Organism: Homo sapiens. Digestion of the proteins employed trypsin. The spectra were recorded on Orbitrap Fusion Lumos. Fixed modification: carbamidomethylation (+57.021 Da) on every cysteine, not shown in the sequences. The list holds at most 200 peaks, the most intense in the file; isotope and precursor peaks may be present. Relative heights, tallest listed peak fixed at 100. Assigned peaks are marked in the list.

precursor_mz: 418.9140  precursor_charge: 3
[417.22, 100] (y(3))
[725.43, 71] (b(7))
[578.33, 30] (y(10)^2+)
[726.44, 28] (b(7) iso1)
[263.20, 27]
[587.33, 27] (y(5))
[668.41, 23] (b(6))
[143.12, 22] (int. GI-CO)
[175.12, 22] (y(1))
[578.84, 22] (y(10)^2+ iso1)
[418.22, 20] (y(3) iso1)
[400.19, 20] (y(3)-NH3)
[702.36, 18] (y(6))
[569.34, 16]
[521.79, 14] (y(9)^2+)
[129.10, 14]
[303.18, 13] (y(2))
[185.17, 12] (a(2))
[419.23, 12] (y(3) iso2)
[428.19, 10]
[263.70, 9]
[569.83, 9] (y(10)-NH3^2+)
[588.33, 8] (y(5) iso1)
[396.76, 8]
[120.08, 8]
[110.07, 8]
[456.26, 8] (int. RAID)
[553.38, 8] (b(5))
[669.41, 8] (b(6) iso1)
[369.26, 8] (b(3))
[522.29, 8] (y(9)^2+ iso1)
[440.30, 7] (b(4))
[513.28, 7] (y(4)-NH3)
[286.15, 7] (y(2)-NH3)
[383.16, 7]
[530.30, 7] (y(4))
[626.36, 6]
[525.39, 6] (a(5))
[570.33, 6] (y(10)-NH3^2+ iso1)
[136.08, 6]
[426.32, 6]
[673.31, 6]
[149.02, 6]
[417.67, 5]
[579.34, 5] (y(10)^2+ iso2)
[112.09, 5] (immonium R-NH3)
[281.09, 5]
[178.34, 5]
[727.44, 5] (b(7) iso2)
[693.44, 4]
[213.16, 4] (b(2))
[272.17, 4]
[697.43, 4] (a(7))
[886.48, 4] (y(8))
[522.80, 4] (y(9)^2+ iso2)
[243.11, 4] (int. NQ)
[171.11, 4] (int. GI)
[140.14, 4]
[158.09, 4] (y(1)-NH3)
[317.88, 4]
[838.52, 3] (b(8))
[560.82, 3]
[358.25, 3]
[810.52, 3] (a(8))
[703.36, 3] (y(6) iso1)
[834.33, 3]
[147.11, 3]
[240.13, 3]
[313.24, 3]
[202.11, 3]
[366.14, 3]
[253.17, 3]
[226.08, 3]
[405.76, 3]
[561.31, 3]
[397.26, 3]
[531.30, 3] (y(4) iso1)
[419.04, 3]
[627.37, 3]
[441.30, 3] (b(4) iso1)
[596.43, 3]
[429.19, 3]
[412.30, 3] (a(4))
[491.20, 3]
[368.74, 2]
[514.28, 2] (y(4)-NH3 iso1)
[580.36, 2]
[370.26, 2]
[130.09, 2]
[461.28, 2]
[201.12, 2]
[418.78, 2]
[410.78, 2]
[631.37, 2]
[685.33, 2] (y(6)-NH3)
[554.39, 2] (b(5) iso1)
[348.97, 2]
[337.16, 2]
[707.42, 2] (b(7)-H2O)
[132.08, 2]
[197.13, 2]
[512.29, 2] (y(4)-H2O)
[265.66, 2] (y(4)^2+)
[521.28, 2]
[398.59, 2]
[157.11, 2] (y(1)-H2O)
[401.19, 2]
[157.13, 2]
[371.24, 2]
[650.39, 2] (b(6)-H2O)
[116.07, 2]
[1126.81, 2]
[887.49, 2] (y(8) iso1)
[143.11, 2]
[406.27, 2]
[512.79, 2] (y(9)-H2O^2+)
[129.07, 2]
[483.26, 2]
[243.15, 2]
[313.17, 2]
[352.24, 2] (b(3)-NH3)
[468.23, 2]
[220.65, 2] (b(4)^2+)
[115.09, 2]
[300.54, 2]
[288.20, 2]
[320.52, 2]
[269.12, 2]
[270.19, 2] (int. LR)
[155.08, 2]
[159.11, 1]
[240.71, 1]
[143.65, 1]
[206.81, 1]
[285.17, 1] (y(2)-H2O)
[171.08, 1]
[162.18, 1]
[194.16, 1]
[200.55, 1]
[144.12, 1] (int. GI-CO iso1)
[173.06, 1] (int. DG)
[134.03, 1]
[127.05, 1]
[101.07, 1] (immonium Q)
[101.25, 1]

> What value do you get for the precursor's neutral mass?
1253.720 Da; that is (m/z − 1.00728) times 3.

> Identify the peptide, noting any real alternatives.
VLRAIDGINQR, probability 0.99

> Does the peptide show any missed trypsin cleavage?
1, located after R3.